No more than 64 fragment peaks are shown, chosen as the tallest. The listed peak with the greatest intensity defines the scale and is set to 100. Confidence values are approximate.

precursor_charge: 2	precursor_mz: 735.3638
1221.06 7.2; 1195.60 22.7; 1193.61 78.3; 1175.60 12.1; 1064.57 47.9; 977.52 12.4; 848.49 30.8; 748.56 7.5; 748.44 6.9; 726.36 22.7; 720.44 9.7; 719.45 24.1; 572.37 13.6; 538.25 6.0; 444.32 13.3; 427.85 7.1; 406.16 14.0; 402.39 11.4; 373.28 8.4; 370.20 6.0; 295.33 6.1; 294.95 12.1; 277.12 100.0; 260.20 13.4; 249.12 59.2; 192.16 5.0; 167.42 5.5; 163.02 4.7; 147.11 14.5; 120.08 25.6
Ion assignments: 147.11: y1 +K, 260.20: y2 +L, 373.28: y3 +L, 444.32: y4 +A, 572.37: y5 +Q, 719.45: y6 +F, 848.49: y7 +E, 977.52: y8 +E, 1064.57: y9 +S, 1193.61: y10 +E, 277.12: b2 +FE, 406.16: b3 +E, 1175.60: y10-H2O, 249.12: a2, 726.36: p-H2O++, 120.08: Imm-F
Leading candidate: FEESEEFQALLK
Match confidence: almost certain
PTMs: none; Precursor mass error: +3.0 ppm; Taxon: Homo sapiens; Precursor neutral mass: 1468.713 Da; Residues the ladder does not order: F1-E2

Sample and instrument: The material is from Homo sapiens. Fragmentation technique: HCD.